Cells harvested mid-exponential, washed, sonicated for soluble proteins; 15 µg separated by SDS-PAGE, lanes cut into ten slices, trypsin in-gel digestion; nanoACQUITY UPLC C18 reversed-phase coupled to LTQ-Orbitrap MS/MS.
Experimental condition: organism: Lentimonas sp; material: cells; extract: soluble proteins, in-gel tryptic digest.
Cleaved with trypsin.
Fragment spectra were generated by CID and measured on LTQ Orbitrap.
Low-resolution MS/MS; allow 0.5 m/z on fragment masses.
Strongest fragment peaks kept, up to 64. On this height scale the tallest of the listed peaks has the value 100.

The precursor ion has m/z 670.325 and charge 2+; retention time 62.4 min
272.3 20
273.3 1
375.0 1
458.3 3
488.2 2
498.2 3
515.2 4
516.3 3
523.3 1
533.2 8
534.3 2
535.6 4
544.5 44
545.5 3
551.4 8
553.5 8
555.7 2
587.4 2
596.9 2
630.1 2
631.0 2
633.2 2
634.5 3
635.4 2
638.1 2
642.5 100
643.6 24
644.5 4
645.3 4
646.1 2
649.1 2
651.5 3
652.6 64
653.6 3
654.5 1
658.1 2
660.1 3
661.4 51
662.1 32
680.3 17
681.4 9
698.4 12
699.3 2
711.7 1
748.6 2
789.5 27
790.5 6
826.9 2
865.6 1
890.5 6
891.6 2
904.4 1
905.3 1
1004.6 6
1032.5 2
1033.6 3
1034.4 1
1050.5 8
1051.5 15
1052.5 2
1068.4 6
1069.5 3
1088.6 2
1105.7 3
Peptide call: FSTNTFPSWPR
How sure: secure
Modifications: none
Share of listed intensity explained: 64%
Order not fixed by the main ion series: F1-S2, P7-S8, P10-R11
Peak labels:
| m/z | ion |
|---|---|
| 272.3 | y2 |
| 458.3 | y3 |
| 544.5 | y9-H2O^2 |
| 551.4 | b5 |
| 553.5 | y9^2 |
| 642.5 | y5 |
| 643.6 | y5+i |
| 661.4 | parent-H2O^2 |
| 680.3 | b6-H2O |
| 698.4 | b6 |
| 699.3 | b6+i |
| 789.5 | y6 |
| 790.5 | y6+i |
| 890.5 | y7 |
| 891.6 | y7+i |
| 1004.6 | y8 |
| 1050.5 | b9-H2O |
| 1051.5 | b9-NH3 |
| 1052.5 | b9-NH3+i |
| 1105.7 | y9 |